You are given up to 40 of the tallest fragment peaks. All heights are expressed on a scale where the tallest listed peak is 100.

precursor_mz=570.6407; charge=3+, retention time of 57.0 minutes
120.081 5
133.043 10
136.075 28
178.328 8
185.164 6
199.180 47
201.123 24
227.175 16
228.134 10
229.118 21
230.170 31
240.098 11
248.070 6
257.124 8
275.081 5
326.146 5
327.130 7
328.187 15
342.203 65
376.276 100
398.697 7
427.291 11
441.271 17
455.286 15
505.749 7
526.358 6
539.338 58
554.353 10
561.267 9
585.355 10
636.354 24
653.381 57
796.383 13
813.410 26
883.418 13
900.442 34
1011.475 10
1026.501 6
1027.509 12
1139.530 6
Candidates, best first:
- LLDLVQQSC(cam)NYK(tmt) (0.99)
Modified residues: carbamidomethylation on C9 and a TMT 6/10/11-plex tag on K12
Formula: C72[13C]4H125N18[15N]O23S
Calculated monoisotopic mass: 1708.9021 Da
Precursor error: -1.1 ppm
Intensity explained: 90%
Cleavages seen: 9 of 11
From protein: NHP2-like protein 1 (SNU13, P55769)
Location: 22-33
Species: Homo sapiens
Observed mass: 1708.900 Da
Order not fixed by the main ion series: none
Interpreted peaks:
y1	376.276
b3	342.203
y2	539.338
y3	653.381
a2	199.180
y5	900.442
tag ion	230.170
immonium Y	136.075
y4	813.410
int LD-CO	201.123
y3-NH3	636.354
int LD	229.118
int LDLV	441.271
b2	227.175
int DLV	328.187
b4	455.286
y5-NH3	883.418
y4-NH3	796.383
a4	427.291
b5	554.353
int VQ	228.134
immonium C(cam)	133.043
y6-NH3	1011.475
int QQ	257.124
y6-H2O++	505.749
y4-NH3++	398.697
a5	526.358
y7-NH3	1139.530
int SC(cam)	248.070
int C(cam)N	275.081

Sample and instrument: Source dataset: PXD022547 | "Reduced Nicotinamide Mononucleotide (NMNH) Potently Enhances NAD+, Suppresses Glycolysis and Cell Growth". Material from Homo sapiens was analysed. Sample conditions: material: cultured cells. The protein sample was treated with trypsin for digestion. The spectra come from Orbitrap Fusion Lumos, and fragmentation was by HCD.